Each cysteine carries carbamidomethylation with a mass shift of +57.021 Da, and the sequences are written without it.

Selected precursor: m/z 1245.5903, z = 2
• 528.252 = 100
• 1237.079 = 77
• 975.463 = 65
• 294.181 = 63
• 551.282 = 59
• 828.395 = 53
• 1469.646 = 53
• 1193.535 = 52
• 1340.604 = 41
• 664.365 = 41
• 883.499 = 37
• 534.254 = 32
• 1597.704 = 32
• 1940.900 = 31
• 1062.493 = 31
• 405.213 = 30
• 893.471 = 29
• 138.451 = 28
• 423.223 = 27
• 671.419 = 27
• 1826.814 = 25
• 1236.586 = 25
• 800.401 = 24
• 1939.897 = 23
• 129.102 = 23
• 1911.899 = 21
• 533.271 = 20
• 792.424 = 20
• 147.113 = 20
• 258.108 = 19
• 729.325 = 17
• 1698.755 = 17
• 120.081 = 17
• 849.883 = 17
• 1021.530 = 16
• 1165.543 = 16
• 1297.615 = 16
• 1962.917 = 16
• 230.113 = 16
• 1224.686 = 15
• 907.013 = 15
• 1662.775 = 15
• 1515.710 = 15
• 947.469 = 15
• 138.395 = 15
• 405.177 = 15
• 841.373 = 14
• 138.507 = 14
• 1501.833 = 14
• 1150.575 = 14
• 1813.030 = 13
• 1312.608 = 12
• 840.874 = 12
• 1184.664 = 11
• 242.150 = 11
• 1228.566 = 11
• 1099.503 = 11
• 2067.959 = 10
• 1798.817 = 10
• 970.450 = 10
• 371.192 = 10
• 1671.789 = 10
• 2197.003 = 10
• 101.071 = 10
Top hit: RAGGAN[+0.9840]SNVFSMFEQTQIQEFK 0.95
Modifications: deamidation on N6
Chemical formula: C108H164N30O36S
Matched intensity: 85%
Bond coverage: 15 of 21
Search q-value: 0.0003
Protein match: Myosin regulatory light chain 2, ventricular/cardiac muscle isoform (MYL2, P10916)
Protein positions: 9-30
Species: Homo sapiens
Observed mass: 2489.166 Da
Residues whose order the peaks leave open: R1-N6, S7-N8
Peak assignments:
| m/z | ion |
|---|---|
| 528.25 | b(6) |
| 1237.08 | parent-NH3++ |
| 975.46 | b(10) |
| 294.18 | y(2) |
| 551.28 | y(4) |
| 828.40 | b(9) |
| 1469.65 | b(14) |
| 1193.54 | b(12) |
| 1340.60 | b(13) |
| 664.37 | y(5) |
| 534.25 | y(4)-NH3 |
| 1597.70 | b(15) |
| 1940.90 | b(18) isotope |
| 1062.49 | b(11) |
| 405.21 | y(3)-H2O |
| 893.47 | y(7) |
| 423.22 | y(3) |
| 1826.81 | b(17) |
| 1236.59 | parent-H2O++ |
| 800.40 | a(9) |
| 1939.90 | b(18) |
| 129.10 | y(1)-H2O |
| 1911.90 | a(18) |
| 533.27 | y(4)-H2O |
| 792.42 | y(6) |
| 147.11 | y(1) |
| 258.11 | EQ internal |
| 729.33 | b(8) |
| 1698.76 | b(16) |
| 120.08 | imm F |
| 849.88 | b(16)++ |
| 1021.53 | y(8) |
| 1165.54 | a(12) |
| 1962.92 | y(16) |
| 230.11 | QT internal |
| 1662.78 | y(13) |
| 1515.71 | y(12) |
| 947.47 | a(10) |
| 405.18 | FEQ internal |
| 841.37 | b(16)-NH3++ |
| 1150.58 | y(9) |
| 1312.61 | a(13) |
| 840.87 | b(16)-H2O++ |
| 242.15 | QI internal |
| 2067.96 | b(19) |
| 1798.82 | a(17) |
| 970.45 | b(18)++ |
| 371.19 | IQE internal |
| 2197.00 | b(20) |
| 101.07 | imm Q |

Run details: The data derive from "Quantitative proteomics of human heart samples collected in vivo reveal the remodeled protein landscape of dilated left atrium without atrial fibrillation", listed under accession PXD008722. Taxon: Homo sapiens. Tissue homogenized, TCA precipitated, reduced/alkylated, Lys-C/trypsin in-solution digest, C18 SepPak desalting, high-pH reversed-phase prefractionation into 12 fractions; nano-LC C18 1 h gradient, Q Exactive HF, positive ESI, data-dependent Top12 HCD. Cleaved with trypsin. Fragmentation was done with HCD.